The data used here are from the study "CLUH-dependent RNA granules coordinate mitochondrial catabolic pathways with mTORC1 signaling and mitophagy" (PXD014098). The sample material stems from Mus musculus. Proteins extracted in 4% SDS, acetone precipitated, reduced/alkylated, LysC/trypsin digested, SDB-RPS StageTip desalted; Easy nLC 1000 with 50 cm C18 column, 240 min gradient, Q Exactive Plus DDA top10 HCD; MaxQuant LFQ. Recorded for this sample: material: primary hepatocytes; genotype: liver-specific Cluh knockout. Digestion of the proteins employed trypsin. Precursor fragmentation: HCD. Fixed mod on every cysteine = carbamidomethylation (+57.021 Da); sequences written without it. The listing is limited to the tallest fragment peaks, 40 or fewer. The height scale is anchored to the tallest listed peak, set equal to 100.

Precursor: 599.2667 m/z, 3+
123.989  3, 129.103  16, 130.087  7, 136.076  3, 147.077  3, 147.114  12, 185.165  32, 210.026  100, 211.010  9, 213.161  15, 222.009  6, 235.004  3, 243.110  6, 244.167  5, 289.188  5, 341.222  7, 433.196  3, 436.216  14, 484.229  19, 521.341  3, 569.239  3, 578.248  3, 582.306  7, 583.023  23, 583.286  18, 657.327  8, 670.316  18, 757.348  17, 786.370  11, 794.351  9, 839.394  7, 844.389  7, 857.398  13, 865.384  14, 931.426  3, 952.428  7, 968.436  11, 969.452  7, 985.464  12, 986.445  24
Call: DYRQSSGASSSSFSSSR
Conf.: probable
Modifications: none | Formula: C71H110N24O31 | Theoretical neutral mass: 1794.7769 Da | Cleavages seen: 7 of 16 | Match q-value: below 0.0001 | Order not shown by the fragments: D1-G7, S14-R17
Fragment assignments:
123.989  3 "?", 129.103  16 "?", 130.087  7 "?", 136.076  3 "immonium Y", 147.077  3 "?", 147.114  12 "?", 185.165  32 "?", 210.026  100 "?", 211.010  9 "?", 213.161  15 "?", 222.009  6 "?", 235.004  3 "?", 243.110  6 "?", 244.167  5 "?", 289.188  5 "?", 341.222  7 "?", 433.196  3 "b8++", 436.216  14 "y4", 484.229  19 "?", 521.341  3 "?", 569.239  3 "?", 578.248  3 "?", 582.306  7 "?", 583.023  23 "?", 583.286  18 "y5", 657.327  8 "?", 670.316  18 "y6", 757.348  17 "y7", 786.370  11 "?", 794.351  9 "b7", 839.394  7 "?", 844.389  7 "y8", 857.398  13 "?", 865.384  14 "b8", 931.426  3 "y9", 952.428  7 "b9", 968.436  11 "?", 969.452  7 "?", 985.464  12 "?", 986.445  24 "?"